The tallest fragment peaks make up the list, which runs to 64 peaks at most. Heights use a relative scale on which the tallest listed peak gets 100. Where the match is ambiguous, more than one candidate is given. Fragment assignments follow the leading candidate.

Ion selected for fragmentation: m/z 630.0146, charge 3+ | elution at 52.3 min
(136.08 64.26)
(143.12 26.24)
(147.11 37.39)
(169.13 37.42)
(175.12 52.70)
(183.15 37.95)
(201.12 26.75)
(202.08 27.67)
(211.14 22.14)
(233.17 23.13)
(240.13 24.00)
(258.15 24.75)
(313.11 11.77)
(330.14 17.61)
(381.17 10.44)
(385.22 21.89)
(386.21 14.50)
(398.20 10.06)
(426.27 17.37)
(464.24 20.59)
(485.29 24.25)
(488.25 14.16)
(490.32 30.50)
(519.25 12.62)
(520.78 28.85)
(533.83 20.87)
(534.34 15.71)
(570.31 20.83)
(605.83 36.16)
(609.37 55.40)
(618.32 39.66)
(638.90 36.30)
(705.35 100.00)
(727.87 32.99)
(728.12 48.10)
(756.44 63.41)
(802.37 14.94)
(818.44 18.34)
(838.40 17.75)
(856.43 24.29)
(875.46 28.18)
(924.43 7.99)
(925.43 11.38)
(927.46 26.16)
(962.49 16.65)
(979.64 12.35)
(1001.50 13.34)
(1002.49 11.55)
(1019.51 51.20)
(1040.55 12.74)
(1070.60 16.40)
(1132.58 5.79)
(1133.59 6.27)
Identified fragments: 147.11 = y1 | 202.08 = internal GSG | 258.15 = y2-NH3 | 385.22 = y3-H2O | 386.21 = y3-NH3 | 609.37 = b6 | 618.32 = y5 | 705.35 = y6 | 756.44 = b7 | 818.44 = y7 | 875.46 = y8 | 962.49 = y9 | 1001.50 = y10-H2O | 1002.49 = y10-NH3 | 1019.51 = y10 | 1070.60 = b11
Leading candidate: KNGPLVFIGSGLSSQQQK (very high)
Molecular formula: C83H138N24O26 | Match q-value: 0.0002 | Neutral mass: 1887.022 Da

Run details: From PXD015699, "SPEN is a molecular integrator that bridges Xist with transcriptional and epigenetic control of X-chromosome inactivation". Source organism: Mus musculus. Sample details: material: nuclear extract; extract: GFP-trap immunoprecipitate. Digestion of the proteins employed trypsin. Instrument used: Q Exactive HF-X. Fragmentation used: HCD.